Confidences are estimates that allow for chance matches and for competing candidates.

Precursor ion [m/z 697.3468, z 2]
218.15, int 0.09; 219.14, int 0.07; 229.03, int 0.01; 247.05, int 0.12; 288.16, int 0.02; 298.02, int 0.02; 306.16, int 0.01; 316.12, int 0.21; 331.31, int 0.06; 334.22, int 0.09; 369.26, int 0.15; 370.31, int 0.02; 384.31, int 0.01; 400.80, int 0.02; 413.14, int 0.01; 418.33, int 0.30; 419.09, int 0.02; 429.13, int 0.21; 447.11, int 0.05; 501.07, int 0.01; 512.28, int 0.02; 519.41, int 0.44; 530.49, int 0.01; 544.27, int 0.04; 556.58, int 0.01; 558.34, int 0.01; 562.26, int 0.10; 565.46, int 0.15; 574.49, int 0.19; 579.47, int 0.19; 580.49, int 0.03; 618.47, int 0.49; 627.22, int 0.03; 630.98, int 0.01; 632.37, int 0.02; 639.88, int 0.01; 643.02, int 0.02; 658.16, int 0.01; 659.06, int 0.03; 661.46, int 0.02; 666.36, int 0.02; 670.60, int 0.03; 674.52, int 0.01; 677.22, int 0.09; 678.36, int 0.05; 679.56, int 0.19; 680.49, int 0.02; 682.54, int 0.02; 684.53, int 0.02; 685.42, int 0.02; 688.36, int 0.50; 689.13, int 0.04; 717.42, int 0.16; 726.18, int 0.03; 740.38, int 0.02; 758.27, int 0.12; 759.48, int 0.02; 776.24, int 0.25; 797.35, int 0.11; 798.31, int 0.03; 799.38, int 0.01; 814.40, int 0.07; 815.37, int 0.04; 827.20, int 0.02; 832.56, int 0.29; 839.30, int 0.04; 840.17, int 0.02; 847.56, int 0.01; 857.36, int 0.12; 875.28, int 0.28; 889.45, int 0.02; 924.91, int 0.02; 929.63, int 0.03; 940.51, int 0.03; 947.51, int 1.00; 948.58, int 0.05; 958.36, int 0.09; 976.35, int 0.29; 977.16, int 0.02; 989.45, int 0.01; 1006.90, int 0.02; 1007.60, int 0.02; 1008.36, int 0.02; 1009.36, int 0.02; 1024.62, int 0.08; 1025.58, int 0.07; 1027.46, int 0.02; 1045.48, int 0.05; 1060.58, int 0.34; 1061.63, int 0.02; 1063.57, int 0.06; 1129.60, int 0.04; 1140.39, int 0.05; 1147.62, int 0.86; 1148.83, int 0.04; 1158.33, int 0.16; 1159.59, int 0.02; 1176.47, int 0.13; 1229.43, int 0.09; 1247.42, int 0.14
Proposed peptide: DMSLDDVVTSIAK
Estimated probability: 99%
Chemical formula: C58H100N14O23S; Mass error: -1.1 ppm; Intensity explained: 78%; Taxon: Bacteroides thetaiotaomicron; Observed mass: 1392.679 Da
Matched peaks: y2+ 218.15 | b2+ 247.05 | b3-H2O+ 316.12 | y3+ 331.31 | b3+ 334.22 | y4+ 418.33 | b4-H2O+ 429.13 | b4+ 447.11 | y5+ 519.41 | b5-H2O+ 544.27 | b5+ 562.26 | y11-H2O++ 565.46 | y11++ 574.49 | y6+ 618.47 | b6+ 677.22 | b6+ M+1 678.36 | parent-H2O++ 688.36 | y7+ 717.42 | b7-H2O+ 758.27 | b7+ 776.24 | y8-H2O+ 814.40 | y8+ 832.56 | b8-H2O+ 857.36 | b8+ 875.28 | y9-H2O+ 929.63 | y9+ 947.51 | y9+ M+1 948.58 | b9-H2O+ 958.36 | b9+ 976.35 | b9+ M+1 977.16 | b10-H2O+ 1045.48 | y10+ 1060.58 | y10+ M+1 1061.63 | b10+ 1063.57 | y11-H2O+ 1129.60 | y11+ 1147.62 | b11+ 1176.47 | b12-H2O+ 1229.43 | b12+ 1247.42

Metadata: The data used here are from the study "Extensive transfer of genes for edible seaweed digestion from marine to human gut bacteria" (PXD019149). Species sampled: Bacteroides thetaiotaomicron. Recorded for this sample: strain: 3731. The peptides come from proteins digested with trypsin. The spectra were recorded on LTQ Orbitrap Classic. Fragment m/z values are accurate only to about 0.5.